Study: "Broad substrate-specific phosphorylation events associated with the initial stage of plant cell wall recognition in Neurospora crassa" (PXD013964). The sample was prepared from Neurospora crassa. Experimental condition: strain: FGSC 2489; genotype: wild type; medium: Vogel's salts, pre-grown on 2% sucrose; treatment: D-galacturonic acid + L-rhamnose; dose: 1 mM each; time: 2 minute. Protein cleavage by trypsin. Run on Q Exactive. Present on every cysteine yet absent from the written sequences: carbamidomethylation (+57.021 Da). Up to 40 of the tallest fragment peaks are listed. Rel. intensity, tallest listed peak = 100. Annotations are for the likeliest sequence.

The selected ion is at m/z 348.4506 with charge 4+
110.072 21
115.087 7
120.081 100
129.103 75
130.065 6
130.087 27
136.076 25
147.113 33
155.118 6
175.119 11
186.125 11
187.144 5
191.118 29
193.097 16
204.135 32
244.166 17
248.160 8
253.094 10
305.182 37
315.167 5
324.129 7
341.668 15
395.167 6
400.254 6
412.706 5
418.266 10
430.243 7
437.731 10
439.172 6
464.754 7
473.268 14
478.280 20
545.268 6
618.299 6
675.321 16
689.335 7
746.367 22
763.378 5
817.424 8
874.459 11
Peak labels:
m/z 147.11: y1+
m/z 204.14: y2+
m/z 305.18: y3+
m/z 418.27: y4+
m/z 874.46: b8+
m/z 437.73: b8++
m/z 129.10: y1-H2O+
m/z 130.09: y1-NH3+
m/z 186.13: y2-H2O+
m/z 400.25: y4-H2O+
m/z 120.08: imm. F
Best candidate: KAANRFEGVLTGK
How sure: 99%
Other candidates: none close
PTMs: none
Error: +0.3 ppm
Share of listed intensity explained: 52%
Protein's organism: Neurospora crassa
Precursor neutral mass: 1389.773 Da
Order not fixed by the main ion series: K1-G8